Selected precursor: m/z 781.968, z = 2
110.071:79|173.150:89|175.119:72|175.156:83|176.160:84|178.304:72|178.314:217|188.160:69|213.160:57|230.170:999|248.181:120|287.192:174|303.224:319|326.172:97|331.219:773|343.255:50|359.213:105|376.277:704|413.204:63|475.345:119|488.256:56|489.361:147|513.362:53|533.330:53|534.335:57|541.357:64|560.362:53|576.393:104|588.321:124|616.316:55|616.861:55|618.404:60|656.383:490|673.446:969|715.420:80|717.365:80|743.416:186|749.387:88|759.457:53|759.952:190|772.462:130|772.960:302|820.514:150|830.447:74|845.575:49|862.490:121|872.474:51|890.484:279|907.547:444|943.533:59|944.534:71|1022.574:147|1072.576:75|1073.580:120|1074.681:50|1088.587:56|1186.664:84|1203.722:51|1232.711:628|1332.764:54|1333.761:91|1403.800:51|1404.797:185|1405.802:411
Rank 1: [TMT6plex]-TPLDSFPTVK[TMT6plex] (prob. 99%)
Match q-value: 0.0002 | Observed mass: 1561.921 Da | Stretches of unproven order: P2-L3
Assigned peaks: 230.170 -> tag ion, 673.446 -> y4, 331.219 -> b1, 376.277 -> y1, 1232.711 -> y9, 656.383 -> b4, 907.547 -> y6, 303.224 -> a1, 772.960 -> precursor-H2O^2+, 890.484 -> b6, 743.416 -> b5, 820.514 -> y5, 1022.574 -> y7, 862.490 -> a6, 475.345 -> y2, 576.393 -> y3, 326.172 -> internal PLD, 715.420 -> a5, 541.357 -> b3, 413.204 -> internal PLDS, 1088.587 -> b8, 616.861 -> y9^2+, 513.362 -> a3, 872.474 -> b6-H2O

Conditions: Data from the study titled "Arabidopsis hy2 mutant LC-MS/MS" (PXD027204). The sample is from Arabidopsis thaliana. Sample details: strain: Col-4; material: seedlings; genotype: wild type; medium: half-strength Murashige and Skoog, 1% sucrose, agar; fraction: 5. The proteins had been digested by trypsin. Instrument: Orbitrap Fusion Lumos, HCD.